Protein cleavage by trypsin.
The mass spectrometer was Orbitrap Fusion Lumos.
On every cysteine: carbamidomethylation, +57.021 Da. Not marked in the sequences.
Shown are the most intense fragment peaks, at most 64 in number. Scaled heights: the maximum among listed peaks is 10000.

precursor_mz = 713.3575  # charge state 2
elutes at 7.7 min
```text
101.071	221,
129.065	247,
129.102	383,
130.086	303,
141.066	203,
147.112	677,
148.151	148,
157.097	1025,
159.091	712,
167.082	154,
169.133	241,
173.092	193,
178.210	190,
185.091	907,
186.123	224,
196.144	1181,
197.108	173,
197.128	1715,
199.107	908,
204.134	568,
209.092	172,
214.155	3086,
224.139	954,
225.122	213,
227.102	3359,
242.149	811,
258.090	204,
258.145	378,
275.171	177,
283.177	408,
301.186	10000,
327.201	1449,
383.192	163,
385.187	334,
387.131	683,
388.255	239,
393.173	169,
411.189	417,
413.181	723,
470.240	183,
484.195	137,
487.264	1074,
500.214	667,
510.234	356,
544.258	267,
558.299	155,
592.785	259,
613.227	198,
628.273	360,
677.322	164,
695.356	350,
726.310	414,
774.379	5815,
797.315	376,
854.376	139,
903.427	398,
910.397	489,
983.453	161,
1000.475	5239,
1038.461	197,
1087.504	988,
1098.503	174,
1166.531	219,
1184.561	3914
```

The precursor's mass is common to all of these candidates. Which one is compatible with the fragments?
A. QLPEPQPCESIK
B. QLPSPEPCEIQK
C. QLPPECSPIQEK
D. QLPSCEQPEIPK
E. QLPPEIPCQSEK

B, sequence QLPSPEPCEIQK. Matched b and y fragment ions: 7 for A, 13 for B, 6 for C, 7 for D and 6 for E.

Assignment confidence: 0.99
Annotation:
ion	m/z
a1	101.07
y1-18	129.10
y1-17	130.09
y1	147.11
int PS-28	157.10
int PS-18	167.08
int PS	185.09
int PE-28	199.11
int PE-18	209.09
a2	214.16
b2-18	224.14
b2-17	225.12
int PE	227.10
b2	242.15
int PC	258.09
y2-17	258.15
y2	275.17
int EPC	387.13
y3	388.26
int PSPE	411.19
int PCEI	500.21
y9^2	544.26
y10^2	592.79
int PEPCE	613.23
int PCEIQ	628.27
y5	677.32
int PEPCEI	726.31
y6	774.38
y7	903.43
y8-17	983.45
y8	1000.48
b9	1038.46
y9	1087.50
y10	1184.56